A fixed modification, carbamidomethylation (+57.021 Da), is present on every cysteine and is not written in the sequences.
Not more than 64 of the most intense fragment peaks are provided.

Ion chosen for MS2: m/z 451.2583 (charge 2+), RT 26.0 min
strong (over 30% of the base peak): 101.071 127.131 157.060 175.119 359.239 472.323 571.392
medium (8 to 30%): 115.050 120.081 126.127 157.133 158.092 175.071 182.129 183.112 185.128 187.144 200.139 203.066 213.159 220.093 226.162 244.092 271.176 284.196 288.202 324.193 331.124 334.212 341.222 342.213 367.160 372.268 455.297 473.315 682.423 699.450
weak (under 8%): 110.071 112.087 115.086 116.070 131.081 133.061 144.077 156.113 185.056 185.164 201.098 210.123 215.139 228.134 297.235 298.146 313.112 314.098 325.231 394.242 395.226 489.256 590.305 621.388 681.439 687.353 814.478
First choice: SDQVLALR (99%)
Modified residues: none; Molecular formula: C38H68N12O13; Theoretical neutral mass: 900.5029 Da; Matched intensity: 63%; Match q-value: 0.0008; From protein: alanine--glyoxylate transaminase (KCV87_09485, A0AA45R5W7); Neutral mass: 900.502 Da
Peak assignments: 101.07 Q immonium; 112.09 R-NH3 immonium; 157.13 internal LA-CO; 158.09 y(1)-NH3; 175.07 a(2); 175.12 y(1); 185.06 b(2)-H2O; 185.13 internal LA; 185.16 internal VL-CO; 200.14 internal QV-CO; 203.07 b(2); 213.16 internal VL; 228.13 internal QV; 244.09 internal DQ; 271.18 y(2)-NH3; 284.20 internal VLA; 288.20 y(2); 313.11 b(3)-H2O; 314.10 b(3)-NH3; 331.12 b(3); 342.21 y(3)-NH3; 359.24 y(3); 455.30 y(4)-NH3; 472.32 y(4); 571.39 y(5); 682.42 y(6)-NH3; 699.45 y(6); 814.48 y(7)

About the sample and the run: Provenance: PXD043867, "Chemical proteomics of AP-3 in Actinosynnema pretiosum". Sample origin: Actinosynnema pretiosum. The proteins were cleaved with trypsin. Recorded with HCD fragmentation (instrument: Orbitrap Fusion Lumos).